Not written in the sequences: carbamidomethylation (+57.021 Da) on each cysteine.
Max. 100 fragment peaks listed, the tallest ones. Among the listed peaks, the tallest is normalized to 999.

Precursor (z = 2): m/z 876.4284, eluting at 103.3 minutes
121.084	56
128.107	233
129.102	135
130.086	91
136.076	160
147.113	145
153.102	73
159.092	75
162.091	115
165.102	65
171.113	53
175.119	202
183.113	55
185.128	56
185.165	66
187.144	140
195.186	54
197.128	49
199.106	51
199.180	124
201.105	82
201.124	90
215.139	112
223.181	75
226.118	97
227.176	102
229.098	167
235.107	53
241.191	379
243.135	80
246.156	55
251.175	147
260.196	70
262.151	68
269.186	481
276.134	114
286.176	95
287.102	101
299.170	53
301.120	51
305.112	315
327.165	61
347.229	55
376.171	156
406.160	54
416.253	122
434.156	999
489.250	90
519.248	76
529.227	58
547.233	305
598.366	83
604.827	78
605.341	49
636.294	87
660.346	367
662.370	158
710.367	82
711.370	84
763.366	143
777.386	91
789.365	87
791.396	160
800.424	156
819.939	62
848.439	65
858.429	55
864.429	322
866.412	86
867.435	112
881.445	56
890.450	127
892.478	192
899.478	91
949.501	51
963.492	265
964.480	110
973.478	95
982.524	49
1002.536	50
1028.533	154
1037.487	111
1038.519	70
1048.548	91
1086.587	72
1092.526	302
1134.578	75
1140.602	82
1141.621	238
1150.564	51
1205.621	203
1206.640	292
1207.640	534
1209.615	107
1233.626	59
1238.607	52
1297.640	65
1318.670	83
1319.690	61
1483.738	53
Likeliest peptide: (ac)-FDEILEVSDGIM(ox)VAR, probability 85%
Modified residues: acetylation on the N-terminus and oxidation on M12
Chemical formula: C76H122N18O27S
Precursor error: -1.4 ppm
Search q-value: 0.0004
From protein: Pyruvate kinase (Pklr, G3X925)
Taxon: Mus musculus
Measured neutral mass: 1750.842 Da
Peaks accounted for: 162.091 = a1, 175.119 = y1, 246.156 = y2, 287.102 = b2-H2O, 305.112 = b2, 406.160 = a3, 434.156 = b3, 519.248 = a4, 529.227 = b4-H2O, 547.233 = b4, 598.366 = y6-CH4SO, 605.341 = y5, 662.370 = y6, 777.386 = y7, 789.365 = b6, 800.424 = y8-CH4SO, 864.429 = y8, 867.435 = precursor-H2O^2, 963.492 = y9, 1028.533 = y10-CH4SO, 1092.526 = y10, 1141.621 = y11-CH4SO, 1205.621 = y11

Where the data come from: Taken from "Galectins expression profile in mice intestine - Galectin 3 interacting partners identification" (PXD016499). The origin of the sample is Mus musculus. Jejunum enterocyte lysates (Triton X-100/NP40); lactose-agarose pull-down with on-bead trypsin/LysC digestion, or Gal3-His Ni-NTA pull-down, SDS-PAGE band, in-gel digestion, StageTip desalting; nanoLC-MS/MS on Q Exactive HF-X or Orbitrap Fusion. Conditions of this sample: strain: C57BL/6; material: jejunum enterocytes. Proteins were cut into peptides with trypsin. For these spectra the fragmentation method was HCD.